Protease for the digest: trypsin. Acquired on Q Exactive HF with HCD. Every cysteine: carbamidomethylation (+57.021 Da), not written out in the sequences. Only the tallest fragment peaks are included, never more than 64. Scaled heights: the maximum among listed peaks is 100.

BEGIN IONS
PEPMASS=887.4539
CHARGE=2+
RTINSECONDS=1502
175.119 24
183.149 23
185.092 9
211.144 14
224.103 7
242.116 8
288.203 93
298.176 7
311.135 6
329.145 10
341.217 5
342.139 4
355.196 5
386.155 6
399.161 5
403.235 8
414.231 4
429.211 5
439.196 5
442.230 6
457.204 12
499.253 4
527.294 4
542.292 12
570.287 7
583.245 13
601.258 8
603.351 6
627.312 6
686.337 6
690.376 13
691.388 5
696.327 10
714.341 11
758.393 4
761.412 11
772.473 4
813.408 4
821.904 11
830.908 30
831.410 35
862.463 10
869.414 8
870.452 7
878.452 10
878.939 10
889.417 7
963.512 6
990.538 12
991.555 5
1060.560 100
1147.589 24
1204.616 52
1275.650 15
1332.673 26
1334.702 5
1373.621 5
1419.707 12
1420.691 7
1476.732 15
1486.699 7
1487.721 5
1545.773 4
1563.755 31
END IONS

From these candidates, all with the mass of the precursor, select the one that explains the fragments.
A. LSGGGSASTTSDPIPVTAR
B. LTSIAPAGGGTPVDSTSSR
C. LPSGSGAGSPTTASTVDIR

Result: C, LPSGSGAGSPTTASTVDIR. b and y ion matches: 2 for A, 2 for B and 26 for C.

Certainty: firm, 99%
Interpreted peaks: 175.119 y1+; 288.203 y2+; 403.235 y3+; 603.351 y5+; 690.376 y6+; 761.412 y7+; 862.463 y8+; 963.512 y9+; 1060.560 y10+; 1147.589 y11+; 1204.616 y12+; 1275.650 y13+; 1332.673 y14+; 1419.707 y15+; 1476.732 y16+; 1563.755 y17+; 830.908 y18++; 211.144 b2+; 298.176 b3+; 355.196 b4+; 442.230 b5+; 499.253 b6+; 570.287 b7+; 627.312 b8+; 714.341 b9+; 1486.699 b17+; 821.904 y18-H2O++; 696.327 b9-H2O+; 183.149 a2+; 414.231 a5+; 542.292 a7+; 878.452 precursor-H2O++; 878.939 precursor-NH3++; 185.092 int(PS); 329.145 int(PSGS); 457.204 int(PSGSGA); 831.410 y18++ iso1